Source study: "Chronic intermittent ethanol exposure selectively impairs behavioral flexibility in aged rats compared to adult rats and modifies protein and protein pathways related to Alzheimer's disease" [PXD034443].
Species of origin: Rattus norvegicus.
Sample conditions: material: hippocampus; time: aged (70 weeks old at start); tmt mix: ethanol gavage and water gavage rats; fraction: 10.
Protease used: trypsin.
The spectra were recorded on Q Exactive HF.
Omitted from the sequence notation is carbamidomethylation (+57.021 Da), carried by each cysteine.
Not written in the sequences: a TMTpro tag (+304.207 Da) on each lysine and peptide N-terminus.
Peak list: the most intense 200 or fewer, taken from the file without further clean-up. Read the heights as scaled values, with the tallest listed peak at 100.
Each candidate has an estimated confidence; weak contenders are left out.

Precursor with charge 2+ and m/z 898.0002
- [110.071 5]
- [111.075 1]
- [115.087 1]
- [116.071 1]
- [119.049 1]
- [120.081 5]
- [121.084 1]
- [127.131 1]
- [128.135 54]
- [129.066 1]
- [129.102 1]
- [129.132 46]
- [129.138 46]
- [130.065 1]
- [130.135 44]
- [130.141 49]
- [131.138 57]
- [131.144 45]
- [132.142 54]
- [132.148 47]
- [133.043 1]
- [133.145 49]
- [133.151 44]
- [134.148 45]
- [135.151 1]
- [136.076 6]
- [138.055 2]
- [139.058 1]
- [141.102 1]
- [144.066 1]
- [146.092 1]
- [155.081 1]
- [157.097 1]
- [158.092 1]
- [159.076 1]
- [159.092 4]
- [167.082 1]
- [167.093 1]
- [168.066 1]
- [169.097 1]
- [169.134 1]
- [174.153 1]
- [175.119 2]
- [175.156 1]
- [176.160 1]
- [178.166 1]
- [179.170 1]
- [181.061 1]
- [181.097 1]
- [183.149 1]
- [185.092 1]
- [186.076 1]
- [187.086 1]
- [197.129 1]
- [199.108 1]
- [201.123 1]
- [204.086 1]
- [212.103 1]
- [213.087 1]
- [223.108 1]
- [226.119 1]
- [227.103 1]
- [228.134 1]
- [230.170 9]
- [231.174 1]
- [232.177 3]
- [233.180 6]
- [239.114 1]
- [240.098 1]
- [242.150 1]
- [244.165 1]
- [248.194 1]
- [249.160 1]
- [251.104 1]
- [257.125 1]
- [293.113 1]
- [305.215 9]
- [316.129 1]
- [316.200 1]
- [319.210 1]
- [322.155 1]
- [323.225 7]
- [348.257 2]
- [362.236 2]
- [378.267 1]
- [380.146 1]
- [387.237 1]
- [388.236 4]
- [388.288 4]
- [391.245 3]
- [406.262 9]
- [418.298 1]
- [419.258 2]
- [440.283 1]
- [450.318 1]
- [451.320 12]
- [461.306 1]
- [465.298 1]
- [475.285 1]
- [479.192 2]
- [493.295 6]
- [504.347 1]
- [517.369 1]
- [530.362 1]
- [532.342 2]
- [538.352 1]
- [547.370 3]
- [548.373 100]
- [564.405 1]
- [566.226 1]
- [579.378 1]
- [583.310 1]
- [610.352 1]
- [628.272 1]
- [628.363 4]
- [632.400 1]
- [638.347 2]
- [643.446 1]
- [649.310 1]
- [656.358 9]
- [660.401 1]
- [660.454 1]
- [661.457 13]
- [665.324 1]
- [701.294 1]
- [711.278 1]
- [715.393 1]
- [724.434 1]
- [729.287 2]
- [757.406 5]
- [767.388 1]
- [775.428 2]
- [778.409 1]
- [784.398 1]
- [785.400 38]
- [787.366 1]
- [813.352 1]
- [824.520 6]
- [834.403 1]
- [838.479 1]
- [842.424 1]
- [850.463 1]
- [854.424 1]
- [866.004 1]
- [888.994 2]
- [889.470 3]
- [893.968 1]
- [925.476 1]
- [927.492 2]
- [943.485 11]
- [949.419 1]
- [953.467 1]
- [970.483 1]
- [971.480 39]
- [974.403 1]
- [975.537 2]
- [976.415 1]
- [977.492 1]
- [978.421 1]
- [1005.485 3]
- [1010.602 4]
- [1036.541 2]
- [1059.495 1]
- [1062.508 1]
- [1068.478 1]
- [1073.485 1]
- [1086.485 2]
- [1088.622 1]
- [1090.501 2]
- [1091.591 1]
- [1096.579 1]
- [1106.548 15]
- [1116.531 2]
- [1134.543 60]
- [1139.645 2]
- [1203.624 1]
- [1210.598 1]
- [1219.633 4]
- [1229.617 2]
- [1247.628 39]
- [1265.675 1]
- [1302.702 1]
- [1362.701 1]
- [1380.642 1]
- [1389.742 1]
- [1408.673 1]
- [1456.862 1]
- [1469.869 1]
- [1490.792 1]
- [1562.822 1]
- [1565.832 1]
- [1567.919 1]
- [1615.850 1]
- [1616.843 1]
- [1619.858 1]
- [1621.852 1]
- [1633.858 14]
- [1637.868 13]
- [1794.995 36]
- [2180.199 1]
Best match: TSYEWYIPK
Posterior probability: 99%
Modified residues: only the fixed ones
Calculated monoisotopic mass: 1793.9849 Da
Error: +0.5 ppm
Share of listed intensity explained: 85%
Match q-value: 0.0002
Source protein: Trafficking protein particle complex subunit 11 (Trappc11, D3ZHI8)
Residues: 70-78
Protein's organism: Rattus norvegicus
Observed mass: 1793.986 Da
Order not fixed by the main ion series: none
Labelled peaks: 127.131 tag reporter, 128.135 tag reporter, 129.132 tag reporter, 129.138 tag reporter, 130.135 tag reporter, 130.141 tag reporter, 131.138 tag reporter, 131.144 tag reporter, 132.142 tag reporter, 132.148 tag reporter, 133.145 tag reporter, 133.151 tag reporter, 134.148 tag reporter, 135.151 tag reporter, 136.076 Imm-Y, 159.092 Imm-W, 223.108 int(SY-CO), 251.104 int(SY), 293.113 int(YE), 305.215 tag ion, 316.129 int(EW), 378.267 a(1), 380.146 int(SYE), 406.262 b(1), 451.320 y(1), 465.298 a(2), 475.285 b(2)-H2O, 479.192 int(YEW), 493.295 b(2), 530.362 y(2)-H2O, 548.373 y(2), 566.226 int(SYEW), 628.363 a(3), 638.347 b(3)-H2O, 643.446 y(3)-H2O, 656.358 b(3), 661.457 y(3), 757.406 a(4), 767.388 b(4)-H2O, 785.400 b(4), 824.520 y(4), 888.994 p-H2O++, 943.485 a(5), 953.467 b(5)-H2O, 971.480 b(5), 1010.602 y(5), 1106.548 a(6), 1116.531 b(6)-H2O, 1134.543 b(6), 1139.645 y(6), 1219.633 a(7), 1229.617 b(7)-H2O, 1247.628 b(7), 1302.702 y(7), 1389.742 y(8), 1794.995 p